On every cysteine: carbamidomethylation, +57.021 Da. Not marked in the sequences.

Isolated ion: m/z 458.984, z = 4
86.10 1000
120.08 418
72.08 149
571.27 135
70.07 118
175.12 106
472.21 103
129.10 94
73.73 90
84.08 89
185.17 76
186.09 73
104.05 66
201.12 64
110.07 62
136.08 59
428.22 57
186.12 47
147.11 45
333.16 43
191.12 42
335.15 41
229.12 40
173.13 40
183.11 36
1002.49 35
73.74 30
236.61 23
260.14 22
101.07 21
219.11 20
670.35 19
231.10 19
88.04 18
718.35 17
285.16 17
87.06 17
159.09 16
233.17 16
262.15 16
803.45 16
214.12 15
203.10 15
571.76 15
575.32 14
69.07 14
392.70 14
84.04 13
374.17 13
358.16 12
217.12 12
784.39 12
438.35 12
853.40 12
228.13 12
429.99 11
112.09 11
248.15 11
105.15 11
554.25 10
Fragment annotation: y1 = 175.12 | y2 = 335.15 | y3 = 472.21 | y3++ = 236.61 | y4 = 571.27 | y5 = 670.35 | y6 = 784.39 | y6++ = 392.70 | y7++ = 428.22 | y8 = 1002.49 | b2 = 260.14 | b6 = 718.35 | y4-NH3 = 554.25 | internal-AN = 186.09 | internal-NV-CO = 186.12 | internal-FA-CO = 191.12 | internal-LD-CO = 201.12 | internal-TE-CO = 203.10 | internal-NV = 214.12 | internal-FA = 219.11 | internal-LD = 229.12 | internal-TE = 231.10 | internal-ANV = 285.16 | internal-FAN = 333.16 | internal-ELD = 358.16 | immonium V = 72.08 | immonium E-H2O = 84.04 | immonium K-NH3 = 84.08 | immonium L/I = 86.10 | immonium N = 87.06 | immonium D = 88.04 | immonium M = 104.05 | immonium H = 110.07 | immonium R-NH3 = 112.09 | immonium F = 120.08
Hits: {"MKTELDLFANVVHCR": "99%"}
Matched intensity: 78%
Backbone bonds with an ion: 10 of 14
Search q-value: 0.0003
Protein's organism: Nematostella vectensis
Neutral mass: 1831.907 Da

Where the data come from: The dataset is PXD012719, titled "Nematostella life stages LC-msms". Organism(s): Nematostella vectensis. Protein cleavage by trypsin. The measurements were made on Q Exactive. Multiply charged fragments may be listed at their singly charged m/z, since the data were charge-deconvoluted.